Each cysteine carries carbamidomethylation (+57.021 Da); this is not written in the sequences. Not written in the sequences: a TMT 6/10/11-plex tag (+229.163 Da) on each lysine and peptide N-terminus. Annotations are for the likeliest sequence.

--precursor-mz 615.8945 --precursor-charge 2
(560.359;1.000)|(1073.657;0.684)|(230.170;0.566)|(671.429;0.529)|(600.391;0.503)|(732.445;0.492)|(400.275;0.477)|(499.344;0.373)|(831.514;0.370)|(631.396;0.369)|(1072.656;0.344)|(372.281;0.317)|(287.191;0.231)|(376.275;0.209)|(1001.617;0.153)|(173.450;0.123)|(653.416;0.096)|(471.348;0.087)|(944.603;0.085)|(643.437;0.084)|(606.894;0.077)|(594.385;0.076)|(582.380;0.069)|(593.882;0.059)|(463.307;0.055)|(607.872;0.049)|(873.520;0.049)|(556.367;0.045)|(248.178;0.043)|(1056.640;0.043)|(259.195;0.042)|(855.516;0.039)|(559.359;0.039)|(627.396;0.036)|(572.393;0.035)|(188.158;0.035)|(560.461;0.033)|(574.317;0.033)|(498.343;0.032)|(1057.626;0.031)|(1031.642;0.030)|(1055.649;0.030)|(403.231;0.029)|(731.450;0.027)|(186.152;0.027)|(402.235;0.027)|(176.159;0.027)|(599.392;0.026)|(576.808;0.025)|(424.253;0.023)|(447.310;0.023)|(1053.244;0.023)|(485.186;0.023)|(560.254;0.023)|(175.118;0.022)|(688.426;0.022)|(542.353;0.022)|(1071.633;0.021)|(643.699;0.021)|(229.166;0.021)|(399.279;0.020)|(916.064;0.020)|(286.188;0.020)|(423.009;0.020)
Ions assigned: 230.17 is cleaved tag; 259.20 is a_1; 287.19 is b_1; 372.28 is a_2; 376.28 is y_1; 400.28 is b_2; 463.31 is y_2; 471.35 is a_3; 499.34 is b_3; 542.35 is y_3-H2O; 560.36 is y_3; 572.39 is a_4; 582.38 is b_4-H2O; 600.39 is b_4; 606.89 is p-H2O++; 631.40 is y_4; 643.44 is a_5; 653.42 is b_5-H2O; 671.43 is b_5; 732.45 is y_5; 831.51 is y_6; 855.52 is b_7; 944.60 is y_7
Matches:
#1 GIVTAPSK [99%]
Modified residues: only the fixed ones; Calculated monoisotopic mass: 1229.7749 Da; Mass error: -0.4 ppm; Intensity explained: 71%

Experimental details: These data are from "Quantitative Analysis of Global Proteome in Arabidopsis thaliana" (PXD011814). Species: Arabidopsis thaliana. The sample: material: seedling. The sample was digested using trypsin. Which instrument and fragmentation? Q Exactive and HCD.